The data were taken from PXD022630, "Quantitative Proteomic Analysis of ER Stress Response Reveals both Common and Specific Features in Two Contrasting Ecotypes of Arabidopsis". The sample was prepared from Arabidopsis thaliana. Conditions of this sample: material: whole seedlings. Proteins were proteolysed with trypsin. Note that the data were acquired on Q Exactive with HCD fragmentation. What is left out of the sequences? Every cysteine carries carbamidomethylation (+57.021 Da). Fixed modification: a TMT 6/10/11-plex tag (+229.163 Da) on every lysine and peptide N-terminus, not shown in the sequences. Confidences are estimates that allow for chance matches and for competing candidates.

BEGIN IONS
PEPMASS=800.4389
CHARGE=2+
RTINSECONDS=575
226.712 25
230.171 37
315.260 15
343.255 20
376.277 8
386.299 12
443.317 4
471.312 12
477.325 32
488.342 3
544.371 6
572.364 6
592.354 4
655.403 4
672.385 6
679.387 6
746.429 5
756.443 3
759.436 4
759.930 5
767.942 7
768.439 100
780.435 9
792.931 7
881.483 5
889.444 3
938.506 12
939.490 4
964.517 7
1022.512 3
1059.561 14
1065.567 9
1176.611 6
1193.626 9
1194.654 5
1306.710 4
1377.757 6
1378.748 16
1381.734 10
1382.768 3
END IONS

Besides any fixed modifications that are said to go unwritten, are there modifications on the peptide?
The answer is yes: oxidation on M4.

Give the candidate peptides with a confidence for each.
IQTM(ox)TTSDTK
Assignment confidence: strong

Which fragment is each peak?
230.171 whole tag, 315.260 a1, 343.255 b1, 376.277 y1, 443.317 a2, 471.312 b2, 477.325 y2, 544.371 a3, 572.364 b3, 592.354 y3, 655.403 b4-CH4SO, 679.387 y4, 756.443 b5-CH4SO, 768.439 precursor-CH4SO^2+, 780.435 y5, 881.483 y6, 964.517 y7-CH4SO, 1059.561 b8-CH4SO, 1065.567 y8-CH4SO, 1193.626 y9-CH4SO